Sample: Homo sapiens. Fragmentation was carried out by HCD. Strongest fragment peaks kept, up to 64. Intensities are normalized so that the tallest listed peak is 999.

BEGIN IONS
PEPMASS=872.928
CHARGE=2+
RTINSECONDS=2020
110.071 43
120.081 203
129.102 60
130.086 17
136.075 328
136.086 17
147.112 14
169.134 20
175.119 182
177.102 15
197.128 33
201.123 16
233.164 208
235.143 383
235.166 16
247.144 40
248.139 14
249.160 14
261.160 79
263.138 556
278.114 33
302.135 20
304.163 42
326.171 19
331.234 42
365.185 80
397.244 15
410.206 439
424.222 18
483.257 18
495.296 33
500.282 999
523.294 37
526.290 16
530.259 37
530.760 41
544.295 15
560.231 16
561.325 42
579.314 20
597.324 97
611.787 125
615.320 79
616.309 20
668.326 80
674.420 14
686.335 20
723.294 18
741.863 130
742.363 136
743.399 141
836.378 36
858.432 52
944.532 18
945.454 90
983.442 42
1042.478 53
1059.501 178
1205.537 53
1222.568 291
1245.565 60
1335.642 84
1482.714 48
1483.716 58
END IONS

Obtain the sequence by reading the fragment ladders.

A neutral mass of 1743.841 Da follows from the precursor at m/z 872.928 with charge 2+.

Take water plus a proton (19.018) as the start and read the y series from the C-terminus:
y1 175.119: +156.101 = R
y2 304.163: +129.044 = E
y4 500.282: +196.119 = a gap that could be P + V
y5 615.320: +115.038 = D
y6 743.399: +128.079 = K
y7 858.432: +115.033 = D
y8 945.454: +87.022 = S
y9 1059.501: +114.047 = N
y10 1222.568: +163.067 = Y
y11 1335.642: +113.074 = L/I
y12 1482.714: +147.072 = F
Going from the last y ion to the whole peptide (MH+): 262.13 = a gap that could be V + Y

b series | from N-terminus | start H+ (1.007):
b2 263.138: +262.131 = a gap that could be V + Y
b3 410.206: +147.068 = F
b4 523.294: +113.088 = L/I
b 1245.565: +722.271 = unidentified residues

Result: [262.131 Da]FLYNSDKD[196.119 Da]ER, incomplete where a mass is shown. L = Leu or Ile.

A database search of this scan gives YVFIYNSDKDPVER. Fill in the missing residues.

Gap 262.131 -> YV (262.132)
Gap 196.119 -> PV (196.121)
The whole peptide comes to 1743.847 Da, against 1743.841 measured.

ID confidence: 0.99
Identified fragments: F immonium at 120.081, Y immonium at 136.075, internal-PV-CO at 169.134, y1 at 175.119, internal-PV at 197.128, internal-FI-CO at 233.164, a2 at 235.143, internal-VF at 247.144, internal-FI at 261.160, b2 at 263.138, internal-YN at 278.114, y2 at 304.163, internal-PVE at 326.171, b3 at 410.206, internal-FIY at 424.222, y4-NH3 at 483.257, a4 at 495.296, y4 at 500.282, b4 at 523.294, y9++ at 530.259, y9++ 13C at 530.760, y10++ at 611.787, y5 at 615.320, y11++ at 668.326, y12++ at 741.863, y12++ 13C at 742.363, y6 at 743.399, y7 at 858.432, y8 at 945.454, y9-NH3 at 1042.478, y9 at 1059.501, y10-NH3 at 1205.537, y10 at 1222.568, b10 at 1245.565, y11 at 1335.642, y12 at 1482.714, y12 13C at 1483.716